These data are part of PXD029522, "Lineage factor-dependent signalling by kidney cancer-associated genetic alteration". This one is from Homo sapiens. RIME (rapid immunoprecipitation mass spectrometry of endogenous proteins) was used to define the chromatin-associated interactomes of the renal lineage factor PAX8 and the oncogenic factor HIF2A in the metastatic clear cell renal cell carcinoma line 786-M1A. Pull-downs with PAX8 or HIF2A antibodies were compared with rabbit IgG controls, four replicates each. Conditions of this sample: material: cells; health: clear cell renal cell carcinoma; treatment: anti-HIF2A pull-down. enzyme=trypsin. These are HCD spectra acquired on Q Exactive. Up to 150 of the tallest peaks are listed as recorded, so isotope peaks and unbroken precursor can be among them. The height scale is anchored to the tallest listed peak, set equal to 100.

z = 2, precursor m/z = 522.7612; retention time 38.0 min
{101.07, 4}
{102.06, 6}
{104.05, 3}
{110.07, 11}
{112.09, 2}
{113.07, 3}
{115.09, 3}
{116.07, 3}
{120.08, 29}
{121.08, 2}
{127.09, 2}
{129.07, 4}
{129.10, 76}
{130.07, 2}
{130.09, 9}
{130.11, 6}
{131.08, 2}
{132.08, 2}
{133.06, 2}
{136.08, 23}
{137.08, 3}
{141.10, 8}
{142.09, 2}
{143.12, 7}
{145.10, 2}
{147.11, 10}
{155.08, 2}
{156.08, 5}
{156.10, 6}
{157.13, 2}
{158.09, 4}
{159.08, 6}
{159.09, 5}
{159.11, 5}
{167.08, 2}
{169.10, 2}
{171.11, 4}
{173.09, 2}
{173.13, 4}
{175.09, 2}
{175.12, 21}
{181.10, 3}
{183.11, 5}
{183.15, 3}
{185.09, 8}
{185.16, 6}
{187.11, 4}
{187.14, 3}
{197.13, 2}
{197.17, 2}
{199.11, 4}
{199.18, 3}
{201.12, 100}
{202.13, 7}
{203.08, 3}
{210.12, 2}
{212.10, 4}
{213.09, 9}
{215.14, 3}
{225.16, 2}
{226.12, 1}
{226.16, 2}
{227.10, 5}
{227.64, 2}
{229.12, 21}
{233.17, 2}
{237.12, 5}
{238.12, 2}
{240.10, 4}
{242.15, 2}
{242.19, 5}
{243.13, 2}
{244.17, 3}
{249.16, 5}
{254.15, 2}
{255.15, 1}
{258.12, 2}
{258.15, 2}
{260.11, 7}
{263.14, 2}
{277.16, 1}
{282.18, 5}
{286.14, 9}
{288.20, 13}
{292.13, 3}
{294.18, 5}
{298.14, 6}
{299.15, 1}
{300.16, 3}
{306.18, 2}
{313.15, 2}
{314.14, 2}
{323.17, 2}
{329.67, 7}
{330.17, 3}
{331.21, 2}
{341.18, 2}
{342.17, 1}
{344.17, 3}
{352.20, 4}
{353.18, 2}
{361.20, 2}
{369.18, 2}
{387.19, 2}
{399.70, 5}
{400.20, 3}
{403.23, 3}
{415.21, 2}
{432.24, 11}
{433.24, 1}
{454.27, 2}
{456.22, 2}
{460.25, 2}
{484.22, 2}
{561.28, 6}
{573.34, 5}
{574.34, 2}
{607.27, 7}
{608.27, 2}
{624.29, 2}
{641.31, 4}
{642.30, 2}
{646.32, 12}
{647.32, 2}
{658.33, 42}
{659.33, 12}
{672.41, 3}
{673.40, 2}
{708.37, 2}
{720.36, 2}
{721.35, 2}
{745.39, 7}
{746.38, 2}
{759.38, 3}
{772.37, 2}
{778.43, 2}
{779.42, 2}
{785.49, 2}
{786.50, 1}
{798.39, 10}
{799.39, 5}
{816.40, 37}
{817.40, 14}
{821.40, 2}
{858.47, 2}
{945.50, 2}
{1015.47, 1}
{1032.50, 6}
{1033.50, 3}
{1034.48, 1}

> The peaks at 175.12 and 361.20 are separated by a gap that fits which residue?
A residue mass of 186.08, that of tryptophan (W), matches the observed gap of 186.08.

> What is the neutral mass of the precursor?
1043.508 Da, from (m/z − 1.00728) × 2.

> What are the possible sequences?
DIGTPEAWR [near certain, 99%]

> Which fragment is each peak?
y1 = 175.12, y2 = 361.20, y3 = 432.24, y4 = 561.28, y5 = 658.33, y5 2+ = 329.67, y6 = 759.38, y7 = 816.40, b2 = 229.12, b3 = 286.14, b4 = 387.19, y1-NH3 = 158.09, y2-NH3 = 344.17, y3-NH3 = 415.21, y5-NH3 = 641.31, y7-H2O = 798.39, y7-H2O 2+ = 399.70, b4-H2O = 369.18, a2 = 201.12, a3 = 258.15, PEA internal = 298.14, PEAW internal = 484.22, imm E = 102.06, imm R-NH3 = 112.09, imm W = 159.09, a2 isotope = 202.13, y5 2+ isotope = 330.17, y7-H2O 2+ isotope = 400.20, y3 isotope = 433.24, y5 isotope = 659.33, y7-H2O isotope = 799.39, y7 isotope = 817.40